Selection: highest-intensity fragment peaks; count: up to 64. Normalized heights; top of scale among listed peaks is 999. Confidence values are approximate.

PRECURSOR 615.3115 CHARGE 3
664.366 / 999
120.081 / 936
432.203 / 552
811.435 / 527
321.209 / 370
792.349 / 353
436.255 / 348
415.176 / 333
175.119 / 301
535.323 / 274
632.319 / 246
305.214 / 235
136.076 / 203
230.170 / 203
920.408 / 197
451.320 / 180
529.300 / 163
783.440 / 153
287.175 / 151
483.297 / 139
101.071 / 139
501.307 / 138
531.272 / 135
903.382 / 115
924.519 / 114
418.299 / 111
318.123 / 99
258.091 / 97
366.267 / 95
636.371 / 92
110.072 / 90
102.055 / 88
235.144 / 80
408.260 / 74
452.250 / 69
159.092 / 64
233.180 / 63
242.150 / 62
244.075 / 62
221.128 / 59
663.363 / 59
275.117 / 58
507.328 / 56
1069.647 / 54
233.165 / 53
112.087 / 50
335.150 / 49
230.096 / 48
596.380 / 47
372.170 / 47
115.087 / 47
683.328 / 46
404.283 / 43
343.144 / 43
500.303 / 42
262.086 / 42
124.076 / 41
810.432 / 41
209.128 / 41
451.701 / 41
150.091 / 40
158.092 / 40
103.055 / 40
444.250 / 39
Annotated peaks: {"immonium Q": 101.071, "immonium E": 102.055, "immonium R-17": 112.087, "immonium F": 120.081, "y1-17": 158.092, "y1": 175.119, "internal-PC(cam)-28": 230.096, "internal-LQ": 242.150, "internal-C(cam)T-18": 244.075, "internal-PC(cam)": 258.091, "internal-C(cam)T": 262.086, "tag ion": 305.214, "y2-17": 318.123, "y2": 335.150, "a1": 408.260, "y3-17": 415.176, "y3": 432.203, "b1": 436.255, "y7-18^2": 451.701, "a2": 507.328, "y4": 531.272, "b2": 535.323, "y5": 632.319, "a3": 636.371, "b3": 664.366, "a4": 783.440, "y6": 792.349, "b4": 811.435, "y7-17": 903.382, "y7": 920.408, "b5": 924.519}
Assignment: (tmtpro)-MVEFLQC(cam)TVPC(cam)R (very high)
Calculated monoisotopic mass: 1842.9115 Da
Mass error: +0.6 ppm
Explained intensity: 70%
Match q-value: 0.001
Taxon: Homo sapiens
Order taken from the database: none

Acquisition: This one is from Homo sapiens. Conditions of this sample: strain: PC3; fraction: 17. Enzyme used for proteolysis: trypsin. Run on Q Exactive, fragmented with HCD.